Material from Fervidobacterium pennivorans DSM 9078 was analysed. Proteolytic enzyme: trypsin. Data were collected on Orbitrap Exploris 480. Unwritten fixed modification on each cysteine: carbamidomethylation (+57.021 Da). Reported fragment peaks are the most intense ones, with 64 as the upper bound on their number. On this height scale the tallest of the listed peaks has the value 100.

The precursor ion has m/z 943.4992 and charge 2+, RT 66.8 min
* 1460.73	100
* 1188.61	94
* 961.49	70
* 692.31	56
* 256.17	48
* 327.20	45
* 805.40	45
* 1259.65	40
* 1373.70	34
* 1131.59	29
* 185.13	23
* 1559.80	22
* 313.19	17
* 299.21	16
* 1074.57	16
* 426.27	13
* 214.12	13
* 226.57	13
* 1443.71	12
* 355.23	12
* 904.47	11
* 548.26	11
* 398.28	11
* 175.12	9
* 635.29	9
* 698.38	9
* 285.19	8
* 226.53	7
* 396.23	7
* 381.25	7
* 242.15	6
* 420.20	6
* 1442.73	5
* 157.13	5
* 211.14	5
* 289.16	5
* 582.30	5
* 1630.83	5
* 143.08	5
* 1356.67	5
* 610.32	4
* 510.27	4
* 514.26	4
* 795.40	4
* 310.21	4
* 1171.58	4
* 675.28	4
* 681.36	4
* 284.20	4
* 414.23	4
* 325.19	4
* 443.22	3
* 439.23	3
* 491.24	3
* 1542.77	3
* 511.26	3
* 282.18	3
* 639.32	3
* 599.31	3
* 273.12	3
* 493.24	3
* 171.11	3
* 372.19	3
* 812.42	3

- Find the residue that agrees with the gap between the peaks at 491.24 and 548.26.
  The gap amounts to 57.02; the matching residue is glycine (G) at residue mass 57.02.

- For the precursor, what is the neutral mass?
  1884.984 Da; that is (m/z − 1.00728) times 2.

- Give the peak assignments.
  175.12: y1 +R, 289.16: y2 +N, 420.20: y3 +M, 491.24: y4 +A, 548.26: y5 +G, 635.29: y6 +S, 692.31: y7 +G, 805.40: y8 +I, 904.47: y9 +V, 961.49: y10 +G, 1074.57: y11 +L, 1131.59: y12 +G, 1188.61: y13 +G, 1259.65: y14 +A, 1373.70: y15 +N, 1460.73: y16 +S, 1559.80: y17 +V, 1630.83: y18 +A, 185.13: b2 +LA, 256.17: b3 +A, 327.20: b4 +A, 426.27: b5 +V, 698.38: b8 +SNA, 812.42: b10 +GG, 675.28: y7-NH3, 1171.58: y13-NH3, 1356.67: y15-NH3, 1442.73: y16-H2O, 1443.71: y16-NH3, 1542.77: y17-NH3, 610.32: b7-NH3, 681.36: b8-NH3, 795.40: b10-NH3, 157.13: a2, 299.21: a4, 398.28: a5, 143.08: AA internal, 171.11: AV internal, 214.12: AAA internal, 242.15: AAV internal, 273.12: SNA internal, 313.19: AAAV internal, 372.19: AVSN internal

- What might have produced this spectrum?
  LAAAVSNAGGLGVIGSGAMNR 99%